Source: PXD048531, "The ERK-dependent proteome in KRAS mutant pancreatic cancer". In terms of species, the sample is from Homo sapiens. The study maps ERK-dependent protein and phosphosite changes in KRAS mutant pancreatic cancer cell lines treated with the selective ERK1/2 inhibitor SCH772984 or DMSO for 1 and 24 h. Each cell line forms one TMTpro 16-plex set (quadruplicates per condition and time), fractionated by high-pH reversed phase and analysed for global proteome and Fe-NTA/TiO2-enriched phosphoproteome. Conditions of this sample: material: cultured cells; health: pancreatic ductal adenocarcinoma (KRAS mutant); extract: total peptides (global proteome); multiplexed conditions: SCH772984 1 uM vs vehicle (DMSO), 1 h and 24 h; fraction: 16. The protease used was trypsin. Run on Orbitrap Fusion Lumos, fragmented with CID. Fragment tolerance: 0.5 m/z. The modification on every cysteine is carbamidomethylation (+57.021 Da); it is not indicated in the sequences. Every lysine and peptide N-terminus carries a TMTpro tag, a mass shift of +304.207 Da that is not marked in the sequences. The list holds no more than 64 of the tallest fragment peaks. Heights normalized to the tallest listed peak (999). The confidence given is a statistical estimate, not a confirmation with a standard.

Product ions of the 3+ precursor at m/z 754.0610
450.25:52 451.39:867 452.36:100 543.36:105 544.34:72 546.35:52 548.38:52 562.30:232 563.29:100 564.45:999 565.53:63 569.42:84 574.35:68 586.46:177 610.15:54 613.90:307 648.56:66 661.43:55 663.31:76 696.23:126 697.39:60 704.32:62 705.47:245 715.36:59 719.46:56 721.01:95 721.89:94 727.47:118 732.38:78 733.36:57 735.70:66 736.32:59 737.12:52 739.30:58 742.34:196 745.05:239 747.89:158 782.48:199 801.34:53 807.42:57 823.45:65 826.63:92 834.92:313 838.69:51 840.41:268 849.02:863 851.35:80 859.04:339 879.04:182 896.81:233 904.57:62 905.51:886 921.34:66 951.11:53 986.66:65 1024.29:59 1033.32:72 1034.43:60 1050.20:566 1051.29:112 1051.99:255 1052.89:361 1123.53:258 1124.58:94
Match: TWACSNVSENGWLK
Certainty: 99%
Modifications: only the fixed ones
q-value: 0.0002
Protein: Epithelial membrane protein 3 (EMP3, P54852)
Measured neutral mass: 2259.161 Da
Fragment annotation:
- y1+, 451.39
- y1+ 13C, 452.36
- b7++, 562.30
- y2+, 564.45
- y2+ 13C, 565.53
- y7++, 569.42
- b2-H2O+, 574.35
- b3+, 663.31
- y10++, 719.46
- b10++, 727.47
- y4+, 807.42
- b4+, 823.45
- y12++, 834.92
- b12++, 849.02
- y5-NH3+, 904.57
- b13++, 905.51
- b7+, 1123.53
- b7+ 13C, 1124.58